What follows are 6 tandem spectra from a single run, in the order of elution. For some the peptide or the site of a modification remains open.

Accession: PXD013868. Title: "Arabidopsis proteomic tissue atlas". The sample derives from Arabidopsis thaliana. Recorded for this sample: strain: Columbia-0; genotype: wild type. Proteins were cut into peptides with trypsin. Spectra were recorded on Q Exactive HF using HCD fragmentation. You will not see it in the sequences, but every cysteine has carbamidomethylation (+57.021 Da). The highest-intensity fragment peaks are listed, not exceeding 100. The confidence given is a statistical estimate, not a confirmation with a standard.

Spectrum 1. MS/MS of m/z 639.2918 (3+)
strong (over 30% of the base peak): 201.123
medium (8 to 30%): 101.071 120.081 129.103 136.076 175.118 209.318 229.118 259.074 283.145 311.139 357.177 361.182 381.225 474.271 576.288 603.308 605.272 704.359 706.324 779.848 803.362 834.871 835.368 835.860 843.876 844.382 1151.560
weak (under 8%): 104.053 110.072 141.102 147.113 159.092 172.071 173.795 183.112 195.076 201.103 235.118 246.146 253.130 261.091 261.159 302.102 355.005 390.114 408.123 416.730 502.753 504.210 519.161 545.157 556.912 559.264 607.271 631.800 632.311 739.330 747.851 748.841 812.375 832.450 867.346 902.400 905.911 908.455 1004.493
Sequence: DLQM(+15.99)MEFGDKTEIGER picked at isotope +1
Conf.: 98%
Bond coverage: 11 of 15; Order not fixed by the main ion series: D1-L2, M5-E6, G8-D9, G14-E15
Peaks accounted for:
immonium Q: 101.071
immonium M: 104.053
immonium F: 120.081
y1: 175.118
a2: 201.123
b2: 229.118
int(ME): 261.091
b3: 357.177
y3: 361.182
int(M(+15.99)ME-H2O): 390.114
int(M(+15.99)ME): 408.123
y7(2+): 416.730
y4: 474.271
y9(2+): 502.753
b4: 504.210
y10(2+): 576.288
y5: 603.308
y11-H2O(2+): 631.800
y6: 704.359
y12(2+): 706.324
y13-CH4SO(2+): 747.851
y13(2+): 779.848
y7: 832.450
y14-H2O(2+): 834.871
y14-NH3(2+): 835.368
y14(2+): 843.876
y14(2+) M+1: 844.382
y9: 1004.493
y10: 1151.560

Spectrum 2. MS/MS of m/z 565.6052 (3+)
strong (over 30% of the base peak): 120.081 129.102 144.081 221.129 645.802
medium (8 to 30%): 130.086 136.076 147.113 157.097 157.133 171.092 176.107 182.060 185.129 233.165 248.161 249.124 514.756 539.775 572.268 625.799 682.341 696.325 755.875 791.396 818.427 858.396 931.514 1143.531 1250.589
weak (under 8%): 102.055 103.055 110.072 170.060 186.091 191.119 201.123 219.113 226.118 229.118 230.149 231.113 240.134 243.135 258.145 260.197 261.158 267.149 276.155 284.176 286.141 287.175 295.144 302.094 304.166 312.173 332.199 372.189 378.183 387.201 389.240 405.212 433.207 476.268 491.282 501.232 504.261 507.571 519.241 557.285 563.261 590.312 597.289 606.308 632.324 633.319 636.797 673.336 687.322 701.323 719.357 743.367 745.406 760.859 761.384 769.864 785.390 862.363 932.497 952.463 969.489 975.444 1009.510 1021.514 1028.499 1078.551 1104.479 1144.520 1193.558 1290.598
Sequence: GVFTFN(+0.98)GIDHDGSVTK
Conf.: 99%
Bond coverage: 11 of 15; Order not fixed by the main ion series: G1-V2, G7-I8, G12-V14
Peaks accounted for:
immonium H: 110.072
immonium F: 120.081
a2: 129.102
y1-NH3: 130.086
y1: 147.113
b2: 157.097
y2-H2O: 230.149
y2: 248.161
int(N(+0.98)GI): 286.141
y6-NH3(2+): 295.144
b3: 304.166
y7(2+): 372.189
b4-H2O: 387.201
b4: 405.212
int(FN(+0.98)GI): 433.207
y5: 491.282
y10(2+): 514.756
y11-H2O(2+): 563.261
y11(2+): 572.268
y6: 606.308
y12-H2O(2+): 636.797
y12(2+): 645.802
y13-H2O(2+): 687.322
y13(2+): 696.325
y7: 743.367
y14-H2O(2+): 760.859
y14(2+): 769.864
y8: 858.396
y10: 1028.499
y11: 1143.531
y12: 1290.598

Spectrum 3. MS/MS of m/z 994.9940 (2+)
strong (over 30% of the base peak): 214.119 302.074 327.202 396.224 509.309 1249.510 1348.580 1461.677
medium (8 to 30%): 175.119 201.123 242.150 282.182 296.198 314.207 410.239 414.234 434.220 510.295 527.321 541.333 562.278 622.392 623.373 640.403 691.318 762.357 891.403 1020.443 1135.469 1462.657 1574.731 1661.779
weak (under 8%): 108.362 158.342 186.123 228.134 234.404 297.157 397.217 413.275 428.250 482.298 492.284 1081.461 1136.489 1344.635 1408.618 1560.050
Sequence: VNISLIVNDEEAEQCVR picked at isotope +1
Conf.: 99%
Bond coverage: 14 of 16; Order not fixed by the main ion series: V1-N2, C15-V16
Peaks accounted for:
y1: 175.119
a2: 186.123
int(IS): 201.123
b2: 214.119
int(NI): 228.134
int(ISL-H2O): 296.198
int(ISL): 314.207
b3: 327.202
b4-H2O: 396.224
int(SLIV): 413.275
b4: 414.234
int(NISL): 428.250
y3: 434.220
b5-H2O: 509.309
b5-NH3: 510.295
b5: 527.321
y4: 562.278
b6-H2O: 622.392
b6-NH3: 623.373
b6: 640.403
y5: 691.318
y6: 762.357
y7: 891.403
y8: 1020.443
y9: 1135.469
y10: 1249.510
y11: 1348.580
y12: 1461.677
y14: 1661.779

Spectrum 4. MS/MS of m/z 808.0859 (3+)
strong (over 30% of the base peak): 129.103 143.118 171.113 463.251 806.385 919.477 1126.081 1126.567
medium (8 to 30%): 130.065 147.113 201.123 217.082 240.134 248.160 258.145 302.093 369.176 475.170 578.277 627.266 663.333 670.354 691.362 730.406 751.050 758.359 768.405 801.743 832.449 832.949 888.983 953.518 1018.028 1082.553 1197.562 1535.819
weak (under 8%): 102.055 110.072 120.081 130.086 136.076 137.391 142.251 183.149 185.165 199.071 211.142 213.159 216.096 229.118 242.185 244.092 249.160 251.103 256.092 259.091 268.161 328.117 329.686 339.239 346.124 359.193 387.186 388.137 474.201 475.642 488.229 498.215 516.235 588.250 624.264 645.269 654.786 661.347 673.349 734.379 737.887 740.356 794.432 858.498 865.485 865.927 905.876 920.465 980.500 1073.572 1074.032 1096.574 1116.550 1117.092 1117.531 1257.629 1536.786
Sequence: GLSEEELKPIKDYIDLDSQTK picked at isotope +1
Conf.: 99%
Bond coverage: 17 of 20; Order not fixed by the main ion series: G1-L2, P9-I10, S18-Q19
Peaks accounted for:
immonium E: 102.055
y1-H2O: 129.103
y1-NH3: 130.086
immonium Y: 136.076
a2: 143.118
y1: 147.113
b2: 171.113
int(PI-CO): 183.149
int(SE-H2O): 199.071
int(LS): 201.123
int(PI): 211.142
int(SQ): 216.096
int(SE): 217.082
int(ID): 229.118
b3-H2O: 240.134
int(LK): 242.185
y2: 248.160
b3: 258.145
int(EE): 259.091
int(SEE-H2O): 328.117
int(LKP): 339.239
int(SEE): 346.124
y3-NH3: 359.193
b4-H2O: 369.176
b4: 387.186
int(EEE): 388.137
y4: 463.251
int(SEEE): 475.170
b5-H2O: 498.215
b5: 516.235
y5: 578.277
b6-H2O: 627.266
b6: 645.269
b12-H2O(2+): 661.347
y11(2+): 663.333
b12(2+): 670.354
y6-H2O: 673.349
y6: 691.362
b7-H2O: 740.356
y19(3+): 751.050
b7: 758.359
y13(2+): 768.405
precursor-H2O(3+): 801.743
y7: 806.385
y14(2+): 832.449
y14(2+) M+1: 832.949
y15(2+): 888.983
y8: 919.477
y16(2+): 953.518
y17(2+): 1018.028
y18-NH3(2+): 1074.032
y9: 1082.553
b10: 1096.574
y19(2+): 1126.081
y10: 1197.562
y13: 1535.819

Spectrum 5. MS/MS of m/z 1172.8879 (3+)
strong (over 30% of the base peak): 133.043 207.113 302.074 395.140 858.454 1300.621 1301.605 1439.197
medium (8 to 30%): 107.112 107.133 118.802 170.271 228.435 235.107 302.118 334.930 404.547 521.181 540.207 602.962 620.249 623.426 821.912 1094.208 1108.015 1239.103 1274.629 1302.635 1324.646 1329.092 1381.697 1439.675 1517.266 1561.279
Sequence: SFCSGVDLTAAESVFKGDVKDPETDPVVQMER picked at isotope +3
Conf.: 60%
Peaks accounted for:
immonium C(cam): 133.043
a2: 207.113
b2: 235.107
b3: 395.140
b5-H2O: 521.181
b6-H2O: 620.249
y14(2+): 821.912
y7: 858.454
y11: 1300.621
y24(2+): 1324.646

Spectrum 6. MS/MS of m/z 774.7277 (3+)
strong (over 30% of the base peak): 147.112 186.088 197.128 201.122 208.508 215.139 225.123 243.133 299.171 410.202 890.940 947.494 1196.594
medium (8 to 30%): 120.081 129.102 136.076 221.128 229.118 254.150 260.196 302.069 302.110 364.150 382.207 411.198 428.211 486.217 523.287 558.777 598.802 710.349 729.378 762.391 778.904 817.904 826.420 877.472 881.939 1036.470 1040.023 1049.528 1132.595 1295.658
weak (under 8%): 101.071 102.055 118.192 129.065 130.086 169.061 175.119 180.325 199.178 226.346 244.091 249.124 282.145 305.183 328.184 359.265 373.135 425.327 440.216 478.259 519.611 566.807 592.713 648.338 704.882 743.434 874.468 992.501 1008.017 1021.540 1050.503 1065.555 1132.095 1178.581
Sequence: ELGQLEQDLVFGDAGM(+15.99)KDVIK picked at isotope +1
Conf.: 99%
Bond coverage: 14 of 20; Order not fixed by the main ion series: E1-L2, G3-Q4, A14-D18
Peaks accounted for:
immonium Q: 101.071
a1: 102.055
immonium F: 120.081
int(AG): 129.065
y1-H2O: 129.102
y1-NH3: 130.086
y1: 147.112
int(GQ): 186.088
int(DL-CO): 201.122
a2: 215.139
b2-H2O: 225.123
int(DL): 229.118
b2: 243.133
int(QD): 244.091
y2: 260.196
b3-H2O: 282.145
int(LGQ): 299.171
int(DLV): 328.184
y3: 359.265
int(EQD): 373.135
b4-H2O: 410.202
b4: 428.211
int(LEQD): 486.217
b5-H2O: 523.287
y11(2+): 598.802
y12(2+): 648.338
y13(2+): 704.882
y14(2+): 762.391
y15-NH3(2+): 817.904
y15(2+): 826.420
y8: 877.472
y16-H2O(2+): 881.939
y16(2+): 890.940
y9: 992.501
y19-CH4SO(2+): 1008.017
y19(2+): 1040.023
y10: 1049.528
y11-CH4SO: 1132.595
y11-H2O: 1178.581
y11: 1196.594
y12: 1295.658